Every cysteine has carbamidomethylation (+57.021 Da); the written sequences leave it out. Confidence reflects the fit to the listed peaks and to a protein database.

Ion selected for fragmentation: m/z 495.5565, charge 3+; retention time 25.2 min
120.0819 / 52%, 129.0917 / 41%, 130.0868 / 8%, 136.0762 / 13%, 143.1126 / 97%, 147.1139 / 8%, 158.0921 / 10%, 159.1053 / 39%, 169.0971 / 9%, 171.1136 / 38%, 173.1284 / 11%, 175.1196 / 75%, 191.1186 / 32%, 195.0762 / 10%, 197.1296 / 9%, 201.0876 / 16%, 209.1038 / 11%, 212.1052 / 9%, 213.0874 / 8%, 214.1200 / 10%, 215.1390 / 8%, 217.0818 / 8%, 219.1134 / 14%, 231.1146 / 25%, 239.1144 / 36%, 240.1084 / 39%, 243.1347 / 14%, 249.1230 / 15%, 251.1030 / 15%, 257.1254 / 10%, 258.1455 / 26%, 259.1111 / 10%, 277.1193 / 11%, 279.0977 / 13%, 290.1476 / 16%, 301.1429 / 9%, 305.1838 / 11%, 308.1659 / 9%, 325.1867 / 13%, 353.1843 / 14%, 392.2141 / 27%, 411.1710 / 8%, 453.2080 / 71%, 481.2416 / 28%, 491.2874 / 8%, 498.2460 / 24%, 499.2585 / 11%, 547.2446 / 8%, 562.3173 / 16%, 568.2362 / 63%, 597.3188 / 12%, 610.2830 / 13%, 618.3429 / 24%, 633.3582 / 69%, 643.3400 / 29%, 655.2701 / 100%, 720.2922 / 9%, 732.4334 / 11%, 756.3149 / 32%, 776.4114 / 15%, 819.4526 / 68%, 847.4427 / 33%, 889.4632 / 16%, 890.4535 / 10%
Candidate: QQIEETTSDYDR (0.99)
Calculated mass: 1483.6427 Da
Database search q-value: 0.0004
Species: Brucella abortus
Observed mass: 1483.648 Da
Residues whose order the peaks leave open: I3-E4, E5-T6
Peak identities: 136.0762 Y immonium, 158.0921 y_1-NH3, 175.1196 y_1, 239.1144 b_2-H2O, 257.1254 b_2, 290.1476 y_2, 353.1843 b_3-NH3, 453.2080 y_3, 481.2416 b_4-H2O, 499.2585 b_4, 568.2362 y_4, 610.2830 b_5-H2O, 655.2701 y_5, 756.3149 y_6
Probably mixed in: AAASACIAVR (2+), giving 214.1200 b_3, 618.3429 y_5, 776.4114 y_7, 847.4427 y_8

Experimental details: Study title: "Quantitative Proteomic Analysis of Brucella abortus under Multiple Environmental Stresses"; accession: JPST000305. The sample originates from Brucella abortus. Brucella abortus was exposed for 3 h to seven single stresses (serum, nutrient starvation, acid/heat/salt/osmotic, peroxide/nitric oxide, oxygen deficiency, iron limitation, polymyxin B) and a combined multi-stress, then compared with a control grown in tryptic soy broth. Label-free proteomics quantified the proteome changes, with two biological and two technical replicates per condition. Experimental condition: strain: 104-M; material: cells. Proteolytic enzyme: trypsin. Analysis was carried out on Q Exactive.